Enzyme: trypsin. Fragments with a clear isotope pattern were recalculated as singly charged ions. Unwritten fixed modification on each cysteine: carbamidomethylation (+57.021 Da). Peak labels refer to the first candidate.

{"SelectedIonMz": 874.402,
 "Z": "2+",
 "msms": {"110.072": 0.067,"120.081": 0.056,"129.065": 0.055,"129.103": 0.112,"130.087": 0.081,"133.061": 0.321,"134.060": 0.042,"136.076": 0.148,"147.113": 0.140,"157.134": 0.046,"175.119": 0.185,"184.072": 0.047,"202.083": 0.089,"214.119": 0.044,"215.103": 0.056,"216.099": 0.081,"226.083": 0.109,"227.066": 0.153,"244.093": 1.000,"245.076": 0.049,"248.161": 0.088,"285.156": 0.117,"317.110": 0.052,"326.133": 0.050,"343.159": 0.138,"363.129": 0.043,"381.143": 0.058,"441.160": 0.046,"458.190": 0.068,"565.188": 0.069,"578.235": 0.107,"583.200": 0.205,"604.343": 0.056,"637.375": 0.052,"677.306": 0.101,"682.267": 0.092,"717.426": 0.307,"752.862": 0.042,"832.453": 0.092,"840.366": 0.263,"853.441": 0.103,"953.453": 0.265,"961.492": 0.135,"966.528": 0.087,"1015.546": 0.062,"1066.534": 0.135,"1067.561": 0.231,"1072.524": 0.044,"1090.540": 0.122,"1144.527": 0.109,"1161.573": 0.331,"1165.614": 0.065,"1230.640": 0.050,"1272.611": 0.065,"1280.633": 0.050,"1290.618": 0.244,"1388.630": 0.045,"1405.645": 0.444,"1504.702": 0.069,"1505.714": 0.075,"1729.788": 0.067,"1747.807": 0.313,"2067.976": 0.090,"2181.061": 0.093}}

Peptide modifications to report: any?
No modifications to list.

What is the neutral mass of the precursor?
Computed: 1746.789 Da. Method: (m/z − 1.00728) × 2.

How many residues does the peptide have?
Length: 15 residues.

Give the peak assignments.
129.103: y_1-H2O+
130.087: y_1-NH3+
147.113: y_1+
215.103: int(VD)
216.099: a_2+
226.083: b_2-H2O+
227.066: b_2-NH3+
244.093: b_2+
245.076: int(DE)
248.161: y_2+
326.133: b_3-NH3+
343.159: b_3+
441.160: b_4-NH3+
458.190: b_4+
604.343: y_5+
717.426: y_6+
752.862: y_13++
832.453: y_7+
961.492: y_8+
1072.524: y_9-H2O+
1090.540: y_9+
1161.573: y_10+
1272.611: y_11-H2O+
1290.618: y_11+
1388.630: y_12-NH3+
1405.645: y_12+
1504.702: y_13+
1505.714: y_13+ iso1
1747.807: precursor+

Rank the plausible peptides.
DQVDEAEEDLREATK
Probability: 0.99

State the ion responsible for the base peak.
m/z 244.093 corresponds to b_2+, i.e. the first 2 residues (DQ), charge 1+.

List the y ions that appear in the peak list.
y1, y2, y5, y6, y7, y8, y9, y10, y11, y12 and y13.

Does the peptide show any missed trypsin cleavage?
Yes, 1: after R11.

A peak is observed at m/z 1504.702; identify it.
Ion: y_13+. m/z: 1504.702. Corresponds to the last 13 residues (VDEAEEDLREATK), charge 1+.